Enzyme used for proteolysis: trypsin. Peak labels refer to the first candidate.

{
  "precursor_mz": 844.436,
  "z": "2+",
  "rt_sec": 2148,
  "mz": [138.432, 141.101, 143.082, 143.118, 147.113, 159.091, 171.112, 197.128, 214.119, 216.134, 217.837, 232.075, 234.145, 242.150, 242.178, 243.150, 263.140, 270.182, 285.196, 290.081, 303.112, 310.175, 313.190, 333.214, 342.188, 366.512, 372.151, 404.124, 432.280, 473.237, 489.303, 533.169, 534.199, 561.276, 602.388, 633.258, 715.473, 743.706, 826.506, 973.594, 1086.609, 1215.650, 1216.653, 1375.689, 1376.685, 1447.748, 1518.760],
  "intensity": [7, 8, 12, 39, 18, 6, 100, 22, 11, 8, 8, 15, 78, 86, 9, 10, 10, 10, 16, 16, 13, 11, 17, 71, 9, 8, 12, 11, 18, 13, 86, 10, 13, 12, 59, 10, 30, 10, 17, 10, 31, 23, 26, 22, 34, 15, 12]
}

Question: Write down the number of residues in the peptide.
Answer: Residue count: 16.

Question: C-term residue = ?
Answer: Lysine, written K.

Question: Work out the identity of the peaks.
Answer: {"y1": 147.113, "y2": 234.145, "y3": 333.214, "y4": 432.280, "y5": 489.303, "y6": 602.388, "y7": 715.473, "y10": 1086.609, "y11": 1215.650, "y12": 1375.689, "b2": 171.112, "b3": 242.150, "b4": 313.190, "y2-H2O": 216.134, "y8-NH3": 826.506, "a2": 143.118, "internal-AA": 143.082, "internal-AAA": 214.119, "internal-AC[Carbamidomethyl]": 232.075, "internal-LGV": 270.182, "internal-C[Carbamidomethyl]E": 290.081, "internal-AAC[Carbamidomethyl]": 303.112, "internal-NEQ": 372.151, "internal-C[Carbamidomethyl]EN": 404.124, "internal-C[Carbamidomethyl]ENE": 533.169, "y11+i": 1216.653, "y12+i": 1376.685}

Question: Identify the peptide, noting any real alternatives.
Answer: {"VAAAC[Carbamidomethyl]ENEQLLGVVSK": "very high"}

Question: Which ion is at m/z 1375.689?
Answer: m/z 1375.689 is identified as y12, representing the last 12 residues (CENEQLLGVVSK), charge 1+.